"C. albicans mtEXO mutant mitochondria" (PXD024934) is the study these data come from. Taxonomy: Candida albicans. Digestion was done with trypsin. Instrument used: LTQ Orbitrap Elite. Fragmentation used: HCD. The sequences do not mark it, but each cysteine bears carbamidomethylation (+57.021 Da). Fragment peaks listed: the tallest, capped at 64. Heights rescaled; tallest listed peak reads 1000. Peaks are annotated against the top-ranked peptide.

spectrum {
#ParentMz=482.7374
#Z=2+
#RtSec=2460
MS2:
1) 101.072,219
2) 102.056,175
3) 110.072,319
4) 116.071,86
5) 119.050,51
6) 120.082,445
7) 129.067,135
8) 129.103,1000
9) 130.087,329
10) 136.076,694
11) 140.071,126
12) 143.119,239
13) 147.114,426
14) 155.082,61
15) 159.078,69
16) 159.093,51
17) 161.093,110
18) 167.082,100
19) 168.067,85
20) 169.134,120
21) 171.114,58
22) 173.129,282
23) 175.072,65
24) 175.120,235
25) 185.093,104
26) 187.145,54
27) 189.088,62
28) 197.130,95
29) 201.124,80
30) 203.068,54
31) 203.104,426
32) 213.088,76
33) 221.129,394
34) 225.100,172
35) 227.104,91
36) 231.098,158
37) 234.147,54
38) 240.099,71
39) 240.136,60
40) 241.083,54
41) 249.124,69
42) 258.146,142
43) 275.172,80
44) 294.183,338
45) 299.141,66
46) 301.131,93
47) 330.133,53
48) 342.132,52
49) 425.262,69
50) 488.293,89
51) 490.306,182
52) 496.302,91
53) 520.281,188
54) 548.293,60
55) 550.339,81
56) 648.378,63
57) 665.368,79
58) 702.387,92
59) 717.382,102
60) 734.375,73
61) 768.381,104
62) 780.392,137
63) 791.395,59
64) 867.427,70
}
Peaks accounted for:
m/z 147.11: y(1)
m/z 294.18: y(2)
m/z 490.31: y(4)
m/z 734.38: y(6)
m/z 231.10: b(2)
m/z 129.10: y(1)-H2O
m/z 130.09: y(1)-NH3
m/z 213.09: b(2)-H2O
m/z 342.13: b(3)-H2O
m/z 203.10: a(2)
m/z 102.06: imm(E)
m/z 120.08: imm(F)
First choice: TEEDPVFK, probability 0.98
Mods: none
Precursor error: +5.5 ppm
Share of listed intensity explained: 37%
Bond coverage: 4 of 7
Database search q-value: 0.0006
Protein's organism: Candida albicans